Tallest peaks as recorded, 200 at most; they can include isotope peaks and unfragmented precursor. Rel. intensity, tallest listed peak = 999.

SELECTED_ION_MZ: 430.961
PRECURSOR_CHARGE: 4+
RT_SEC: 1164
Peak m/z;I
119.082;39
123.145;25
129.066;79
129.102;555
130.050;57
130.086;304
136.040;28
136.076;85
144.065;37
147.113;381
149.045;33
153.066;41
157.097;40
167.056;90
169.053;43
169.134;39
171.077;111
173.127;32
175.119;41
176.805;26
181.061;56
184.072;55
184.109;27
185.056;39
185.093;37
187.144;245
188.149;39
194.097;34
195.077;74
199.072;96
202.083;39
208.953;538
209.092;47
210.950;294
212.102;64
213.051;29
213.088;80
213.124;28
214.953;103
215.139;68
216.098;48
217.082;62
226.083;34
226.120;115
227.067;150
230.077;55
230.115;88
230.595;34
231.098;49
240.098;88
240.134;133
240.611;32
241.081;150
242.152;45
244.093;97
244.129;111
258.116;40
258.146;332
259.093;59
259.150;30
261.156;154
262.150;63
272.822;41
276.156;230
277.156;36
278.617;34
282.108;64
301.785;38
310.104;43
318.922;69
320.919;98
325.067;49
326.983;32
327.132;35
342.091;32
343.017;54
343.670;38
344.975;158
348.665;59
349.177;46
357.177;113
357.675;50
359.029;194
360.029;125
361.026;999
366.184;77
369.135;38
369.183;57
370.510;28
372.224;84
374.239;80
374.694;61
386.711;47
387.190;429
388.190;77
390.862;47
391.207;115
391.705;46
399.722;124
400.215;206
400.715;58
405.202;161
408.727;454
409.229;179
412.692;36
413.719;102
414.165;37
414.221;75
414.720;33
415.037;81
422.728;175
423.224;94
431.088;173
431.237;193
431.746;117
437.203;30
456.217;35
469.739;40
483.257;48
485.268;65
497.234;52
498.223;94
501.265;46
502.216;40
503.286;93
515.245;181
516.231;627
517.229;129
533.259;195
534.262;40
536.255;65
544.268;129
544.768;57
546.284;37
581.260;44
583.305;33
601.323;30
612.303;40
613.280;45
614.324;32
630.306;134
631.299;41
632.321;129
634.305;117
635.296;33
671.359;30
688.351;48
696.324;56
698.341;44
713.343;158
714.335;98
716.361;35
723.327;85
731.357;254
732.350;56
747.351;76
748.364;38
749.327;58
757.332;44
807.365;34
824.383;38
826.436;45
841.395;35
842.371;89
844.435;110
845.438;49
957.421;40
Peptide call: KDKEETIQDTQEEK
Confidence: confident, 99%
Also possible: -
Elemental formula: C70H117N19O31; Intensity explained: 37%; Bonds covered: 12 of 13; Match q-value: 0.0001; Measured neutral mass: 1719.815 Da; Order not shown by the fragments: K1-D2
Annotation: 129.102 -> y1-H2O, 130.086 -> y1-NH3, 147.113 -> y1, 194.097 -> y3-H2O++, 226.120 -> b2-H2O, 244.129 -> b2, 258.146 -> y2-H2O, 259.150 -> y2-H2O isotope, 276.156 -> y2, 357.177 -> b6-H2O++, 366.184 -> b6++, 372.224 -> b3, 387.190 -> y3-H2O, 388.190 -> y3-H2O isotope, 405.202 -> y3, 413.719 -> b7-H2O++, 414.221 -> b7-H2O++ isotope, 414.720 -> b7-H2O++ 2nd isotope, 422.728 -> b7++, 483.257 -> b4-H2O, 501.265 -> b4, 502.216 -> internal DKEE, 515.245 -> y4-H2O, 516.231 -> y4-NH3, 533.259 -> y4, 534.262 -> y4 isotope, 544.268 -> b9++, 544.768 -> b9++ isotope, 612.303 -> b5-H2O, 613.280 -> b5-NH3, 630.306 -> b5, 634.305 -> y5, 713.343 -> b6-H2O, 714.335 -> b6-NH3, 723.327 -> b12++, 731.357 -> b6, 749.327 -> y6, 826.436 -> b7-H2O, 844.435 -> b7, 845.438 -> b7 isotope

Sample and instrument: Organisms in this study: Bos taurus and Mus musculus. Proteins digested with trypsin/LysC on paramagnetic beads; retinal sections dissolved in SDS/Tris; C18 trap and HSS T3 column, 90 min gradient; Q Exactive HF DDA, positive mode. Sample conditions: material: retina serial section; section number: 6. Proteins were digested with trypsin. Run on Q Exactive HF, fragmented with HCD.